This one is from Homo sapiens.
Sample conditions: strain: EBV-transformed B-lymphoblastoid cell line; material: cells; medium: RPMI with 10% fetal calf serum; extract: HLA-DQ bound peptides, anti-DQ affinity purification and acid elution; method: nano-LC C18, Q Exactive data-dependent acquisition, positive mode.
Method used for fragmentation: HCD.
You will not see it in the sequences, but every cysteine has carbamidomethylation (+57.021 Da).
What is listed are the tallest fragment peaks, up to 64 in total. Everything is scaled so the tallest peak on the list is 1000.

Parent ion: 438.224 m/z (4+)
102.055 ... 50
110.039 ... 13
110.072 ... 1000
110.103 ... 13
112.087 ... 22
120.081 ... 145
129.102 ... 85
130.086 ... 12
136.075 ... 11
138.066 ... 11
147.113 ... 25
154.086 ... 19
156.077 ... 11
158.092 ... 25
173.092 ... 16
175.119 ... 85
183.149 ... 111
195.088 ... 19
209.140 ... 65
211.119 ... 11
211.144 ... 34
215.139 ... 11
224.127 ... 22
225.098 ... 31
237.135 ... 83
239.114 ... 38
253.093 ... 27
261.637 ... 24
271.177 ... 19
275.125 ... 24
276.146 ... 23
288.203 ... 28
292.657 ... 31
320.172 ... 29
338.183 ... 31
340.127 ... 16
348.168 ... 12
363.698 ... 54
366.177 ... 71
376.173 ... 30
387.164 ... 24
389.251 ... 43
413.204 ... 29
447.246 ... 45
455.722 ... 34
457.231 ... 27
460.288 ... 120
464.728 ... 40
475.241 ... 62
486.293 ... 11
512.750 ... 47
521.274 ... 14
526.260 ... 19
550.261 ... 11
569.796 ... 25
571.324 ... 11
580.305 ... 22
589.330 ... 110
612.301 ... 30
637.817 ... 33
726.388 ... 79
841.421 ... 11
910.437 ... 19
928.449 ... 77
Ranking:
1. HVTHHPLSDHEATLR [about even]
2. HVTHHPISDHEATLR [about even]
These differ only by I and L, which have the same mass.
Neutral mass: 1748.867 Da
Annotation, taking the likeliest candidate:
| m/z | ion |
|---|---|
| 175.119 | y1 |
| 288.203 | y2 |
| 389.251 | y3 |
| 460.288 | y4 |
| 589.330 | y5 |
| 726.388 | y6 |
| 363.698 | y6 2+ |
| 841.421 | y7 |
| 928.449 | y8 |
| 464.728 | y8 2+ |
| 521.274 | y9 2+ |
| 569.796 | y10 2+ |
| 237.135 | b2 |
| 338.183 | b3 |
| 475.241 | b4 |
| 612.301 | b5 |
| 512.750 | b9 2+ |
| 158.092 | y1-NH3 |
| 271.177 | y2-NH3 |
| 571.324 | y5-H2O |
| 910.437 | y8-H2O |
| 455.722 | y8-H2O 2+ |
| 320.172 | b3-H2O |
| 457.231 | b4-H2O |
| 209.140 | a2 |
| 447.246 | a4 |
| 173.092 | internal-AT |
| 183.149 | internal-PL-CO |
| 211.119 | internal-TH-CO |
| 211.144 | internal-PL |
| 215.139 | internal-TL |
| 225.098 | internal-DH-CO |
| 239.114 | internal-TH |
| 253.093 | internal-DH |
| 275.125 | internal-HH |
| 340.127 | internal-SDH |
| 376.173 | internal-THH |
| 413.204 | internal-PLSD |
| 550.261 | internal-PLSDH |
| 102.055 | imm E |
| 110.072 | imm H |
| 112.087 | imm R-NH3 |